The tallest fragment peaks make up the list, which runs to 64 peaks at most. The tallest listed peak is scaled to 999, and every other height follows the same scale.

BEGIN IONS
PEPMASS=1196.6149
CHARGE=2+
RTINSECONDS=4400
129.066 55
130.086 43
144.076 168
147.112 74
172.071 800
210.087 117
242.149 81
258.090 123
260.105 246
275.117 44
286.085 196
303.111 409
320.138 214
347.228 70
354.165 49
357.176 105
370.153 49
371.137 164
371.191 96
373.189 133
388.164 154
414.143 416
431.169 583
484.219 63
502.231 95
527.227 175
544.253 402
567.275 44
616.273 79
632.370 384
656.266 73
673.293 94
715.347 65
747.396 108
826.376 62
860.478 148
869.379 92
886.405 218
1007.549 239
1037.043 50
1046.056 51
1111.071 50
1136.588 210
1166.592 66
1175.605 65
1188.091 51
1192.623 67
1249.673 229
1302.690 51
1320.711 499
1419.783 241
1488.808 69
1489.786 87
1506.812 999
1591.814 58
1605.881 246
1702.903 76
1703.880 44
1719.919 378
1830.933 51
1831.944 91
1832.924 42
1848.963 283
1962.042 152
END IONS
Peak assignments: 147.11: y1 +K | 347.23: y3 +SI | 632.37: y5 +RE | 747.40: y6 +D | 860.48: y7 +L | 1007.55: y8 +F | 1136.59: y9 +E | 1249.67: y10 +L | 1320.71: y11 +A | 1419.78: y12 +V | 1506.81: y13 +S | 1605.88: y14 +V | 1719.92: y15 +N | 1848.96: y16 +E | 1962.04: y17 +L | 1111.07: y19^2+ +MQ | 172.07: b1 +(carb)-Q | 303.11: b2 +M | 431.17: b3 +Q | 544.25: b4 +L | 673.29: b5 +E | 886.41: b7 +NV | 130.09: y1-NH3 | 1302.69: y11-H2O | 1488.81: y13-H2O | 1489.79: y13-NH3 | 1702.90: y15-NH3 | 1831.94: y16-NH3 | 1037.04: y18-NH3^2+ | 286.09: b2-NH3 | 414.14: b3-NH3 | 527.23: b4-NH3 | 656.27: b5-NH3 | 869.38: b7-NH3 | 144.08: a1 | 275.12: a2 | 1188.09: prec-NH3^2+ | 242.15: internal-QL | 260.11: internal-MQ | 357.18: internal-LEN | 371.19: internal-QLE | 373.19: internal-MQL | 502.23: internal-MQLE
Top candidate: (carb)-QMQLENVSVALEFLDRESIK (secure, 99%)
Modified residues: carbamylation on the N-terminus; Monoisotopic mass: 2391.2104 Da; Mass error: +2.0 ppm; Bonds covered: 17 of 19; Observed mass: 2391.215 Da; Residues the ladder does not order: R16-E17, S18-I19

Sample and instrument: The biological material was derived from Homo sapiens. Conditions of this sample: clinical group: histologically normal; time: fetal; material: testis; extract: basic reversed-phase peptide fractionation; method: basic reversed-phase fractionation, LTQ Orbitrap Elite; fraction: 27. The protease here was trypsin. Frag. method: HCD.